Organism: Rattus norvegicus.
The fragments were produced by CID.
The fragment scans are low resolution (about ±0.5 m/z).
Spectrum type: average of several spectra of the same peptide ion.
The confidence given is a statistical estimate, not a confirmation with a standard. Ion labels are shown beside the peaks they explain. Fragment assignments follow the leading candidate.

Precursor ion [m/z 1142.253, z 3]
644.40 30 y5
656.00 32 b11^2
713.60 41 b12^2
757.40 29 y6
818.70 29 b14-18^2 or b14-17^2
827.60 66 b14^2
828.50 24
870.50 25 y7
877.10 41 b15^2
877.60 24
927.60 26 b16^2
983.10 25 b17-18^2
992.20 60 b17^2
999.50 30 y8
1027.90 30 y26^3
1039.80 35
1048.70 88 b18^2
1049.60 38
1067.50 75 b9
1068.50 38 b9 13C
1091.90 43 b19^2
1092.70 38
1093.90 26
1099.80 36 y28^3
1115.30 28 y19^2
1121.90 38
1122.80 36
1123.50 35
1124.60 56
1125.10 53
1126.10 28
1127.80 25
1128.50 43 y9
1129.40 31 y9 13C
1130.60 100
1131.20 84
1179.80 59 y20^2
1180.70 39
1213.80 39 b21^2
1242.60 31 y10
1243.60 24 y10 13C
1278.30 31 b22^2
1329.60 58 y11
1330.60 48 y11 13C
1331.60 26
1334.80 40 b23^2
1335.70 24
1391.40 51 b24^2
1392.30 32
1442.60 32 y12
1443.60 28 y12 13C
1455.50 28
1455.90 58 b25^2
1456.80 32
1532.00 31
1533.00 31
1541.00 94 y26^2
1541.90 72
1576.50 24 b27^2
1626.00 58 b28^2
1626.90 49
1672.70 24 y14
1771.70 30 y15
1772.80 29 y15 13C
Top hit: KTDKPRPEDKDDLDVTELSNEELLEQLVR, almost certain, 99%
Modified residues: none
Matched intensity: 62%
Backbone bonds with an ion: 20 of 28
Source protein: Lamina-associated polypeptide 2, isoform beta (Tmpo, Q62733)
Protein's organism: Rattus norvegicus